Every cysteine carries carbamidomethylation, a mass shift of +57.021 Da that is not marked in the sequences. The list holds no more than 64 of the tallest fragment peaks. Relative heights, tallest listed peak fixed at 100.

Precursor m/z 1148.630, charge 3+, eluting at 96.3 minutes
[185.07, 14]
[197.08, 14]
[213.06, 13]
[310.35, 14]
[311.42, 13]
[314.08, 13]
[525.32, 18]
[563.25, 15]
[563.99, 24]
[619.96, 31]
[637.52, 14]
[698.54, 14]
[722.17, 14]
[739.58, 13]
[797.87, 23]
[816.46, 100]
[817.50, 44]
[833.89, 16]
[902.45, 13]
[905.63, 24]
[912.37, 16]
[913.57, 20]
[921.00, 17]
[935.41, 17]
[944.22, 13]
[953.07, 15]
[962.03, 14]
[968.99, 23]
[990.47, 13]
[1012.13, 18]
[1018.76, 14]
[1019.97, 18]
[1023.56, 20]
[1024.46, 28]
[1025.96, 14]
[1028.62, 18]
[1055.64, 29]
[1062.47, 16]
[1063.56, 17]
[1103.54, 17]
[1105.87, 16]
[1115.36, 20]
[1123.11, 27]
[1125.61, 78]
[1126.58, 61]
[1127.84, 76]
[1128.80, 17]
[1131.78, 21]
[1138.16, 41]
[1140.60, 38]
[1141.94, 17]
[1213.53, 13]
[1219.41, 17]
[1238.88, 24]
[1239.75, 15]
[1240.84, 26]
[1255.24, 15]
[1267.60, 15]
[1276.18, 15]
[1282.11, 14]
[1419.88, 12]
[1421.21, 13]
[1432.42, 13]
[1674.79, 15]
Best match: VLGSVNKVIIDQN(deam)GGVAGANAAGVLPVLPLMENGR
Posterior probability: 0.65
Alternatives: VLGSVNKVIIDQNGGVAGAN(deam)AAGVLPVLPLMENGR, probability 0.10; VLGSVNKVIIDQ(deam)NGGVAGANAAGVLPVLPLMENGR, probability 0.05
The doubt is over which residue is modified.
Observed mass: 3442.868 Da
Peak labels for the leading candidate:
- 185.07: a(2)
- 213.06: b(2)
- 619.96: y(11)++
- 698.54: b(7)
- 816.46: y(7)
- 817.50: y(7) isotope
- 833.89: b(17)++
- 990.47: b(21)++
- 1025.96: b(22)++
- 1028.62: y(9)
- 1103.54: b(24)++
- 1125.61: y(10)
- 1126.58: y(10) isotope
- 1238.88: y(11)
- 1239.75: y(11) isotope
- 1267.60: y(26)++
- 1419.88: b(30)++

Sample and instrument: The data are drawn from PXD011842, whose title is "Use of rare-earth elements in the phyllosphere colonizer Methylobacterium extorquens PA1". Taxonomy: Methylorubrum extorquens PA1. Sample conditions: strain: PA1; material: bacterial cells. Enzyme used for proteolysis: trypsin. Fragmentation was carried out by HCD, with Orbitrap Fusion as the instrument. Fragments were measured at unit resolution, so match them within 0.5 m/z.